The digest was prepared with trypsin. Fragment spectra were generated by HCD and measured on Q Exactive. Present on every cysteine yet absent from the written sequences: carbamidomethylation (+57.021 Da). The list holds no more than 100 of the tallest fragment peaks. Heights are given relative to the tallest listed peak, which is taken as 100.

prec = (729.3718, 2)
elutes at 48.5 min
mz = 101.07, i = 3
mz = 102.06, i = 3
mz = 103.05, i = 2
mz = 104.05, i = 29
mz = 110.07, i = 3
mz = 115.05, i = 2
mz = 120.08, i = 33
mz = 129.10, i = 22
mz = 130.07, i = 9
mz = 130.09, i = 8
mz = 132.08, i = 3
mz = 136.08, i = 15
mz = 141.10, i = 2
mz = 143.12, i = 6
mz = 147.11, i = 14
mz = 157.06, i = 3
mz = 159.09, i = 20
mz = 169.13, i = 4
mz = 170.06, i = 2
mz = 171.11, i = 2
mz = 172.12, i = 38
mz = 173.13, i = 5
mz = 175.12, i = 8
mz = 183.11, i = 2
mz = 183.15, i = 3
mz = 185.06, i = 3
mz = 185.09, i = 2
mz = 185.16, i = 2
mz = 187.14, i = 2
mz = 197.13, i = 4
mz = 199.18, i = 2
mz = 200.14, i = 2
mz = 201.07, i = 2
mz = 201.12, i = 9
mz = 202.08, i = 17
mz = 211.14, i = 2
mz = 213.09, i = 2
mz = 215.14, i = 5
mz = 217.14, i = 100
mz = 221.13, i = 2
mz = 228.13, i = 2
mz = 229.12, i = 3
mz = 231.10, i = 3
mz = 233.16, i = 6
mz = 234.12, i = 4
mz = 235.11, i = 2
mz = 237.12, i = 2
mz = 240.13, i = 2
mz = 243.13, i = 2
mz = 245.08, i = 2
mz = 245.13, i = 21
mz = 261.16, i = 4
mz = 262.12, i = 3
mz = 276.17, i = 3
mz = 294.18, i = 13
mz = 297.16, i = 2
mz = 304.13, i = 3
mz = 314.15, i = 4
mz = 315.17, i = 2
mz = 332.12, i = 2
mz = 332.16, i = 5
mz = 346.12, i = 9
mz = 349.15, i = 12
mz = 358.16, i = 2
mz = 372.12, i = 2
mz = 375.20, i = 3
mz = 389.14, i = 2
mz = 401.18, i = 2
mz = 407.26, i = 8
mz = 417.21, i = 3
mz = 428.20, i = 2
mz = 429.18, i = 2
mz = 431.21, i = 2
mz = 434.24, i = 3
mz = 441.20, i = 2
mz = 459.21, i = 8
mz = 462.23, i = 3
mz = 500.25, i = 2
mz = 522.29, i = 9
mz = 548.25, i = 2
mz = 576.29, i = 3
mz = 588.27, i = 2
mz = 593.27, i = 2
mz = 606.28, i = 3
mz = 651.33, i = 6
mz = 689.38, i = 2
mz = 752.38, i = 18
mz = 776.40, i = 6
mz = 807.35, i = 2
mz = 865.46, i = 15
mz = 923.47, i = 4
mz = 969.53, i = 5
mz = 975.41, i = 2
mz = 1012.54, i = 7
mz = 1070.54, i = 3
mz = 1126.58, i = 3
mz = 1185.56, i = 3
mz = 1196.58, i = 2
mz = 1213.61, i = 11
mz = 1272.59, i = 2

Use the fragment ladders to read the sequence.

From precursor m/z 729.3718 and charge 2+, the neutral mass comes to 1456.729 Da.

y ions, from the C-terminus, starting at water plus a proton (19.018):
y1 147.11: +128.09 = K
y2 294.18: +147.07 = F
y3 407.26: +113.08 = L/I
y4 522.29: +115.03 = D
y5 651.33: +129.04 = E
y6 752.38: +101.05 = T
y7 865.46: +113.08 = L/I
y8 1012.54: +147.08 = F
y9 1126.58: +114.04 = N
y10 1213.61: +87.03 = S
Mass difference, last y ion to MH+: 244.13 = a gap that may be F + P, or L/I + M (this step gives no order)

b ladder as read from the N-terminus, with a proton (1.007) as the base:
b2 245.13: +244.12 = a gap that may be F + P, or L/I + M (this step gives no order)
b3 332.16: +87.03 = S
b5 593.27: +261.11 = a gap that may be F + N (this step gives no order)

That gives {244.12}SNFLTEDLFK; these steps do not settle the rest. L stands for leucine or isoleucine, which have the same mass.

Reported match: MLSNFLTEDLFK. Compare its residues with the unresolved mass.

244.12 = ML (calculated 244.125)
Peptide mass: 1456.727 Da (calculated).

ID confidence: 99%
Peak annotations: 102.06 = imm E, 104.05 = imm M, 120.08 = imm F, 129.10 = y1-18, 130.09 = y1-17, 147.11 = y1, 173.13 = internal LS-28, 183.11 = internal LS-18, 187.14 = internal LT-28, 197.13 = internal LT-18, 201.12 = internal LS, 202.08 = internal SN, 213.09 = internal TE-18, 215.14 = internal LT, 217.14 = a2, 229.12 = internal DL, 231.10 = internal TE, 233.16 = internal FL-28, 234.12 = internal NF-28, 245.08 = internal ED, 245.13 = b2, 261.16 = internal FL, 262.12 = internal NF, 276.17 = y2-18, 294.18 = y2, 297.16 = internal LSN-18, 314.15 = b3-18, 315.17 = internal LSN, 332.16 = b3, 346.12 = internal TED, 349.15 = internal SNF, 358.16 = internal EDL, 375.20 = internal NFL, 407.26 = y3, 428.20 = b4-18, 429.18 = b4-17, 459.21 = internal LTED, 462.23 = internal LSNF, 522.29 = y4, 593.27 = b5, 651.33 = y5, 752.38 = y6, 865.46 = y7, 1012.54 = y8, 1126.58 = y9, 1196.58 = y10-17, 1213.61 = y10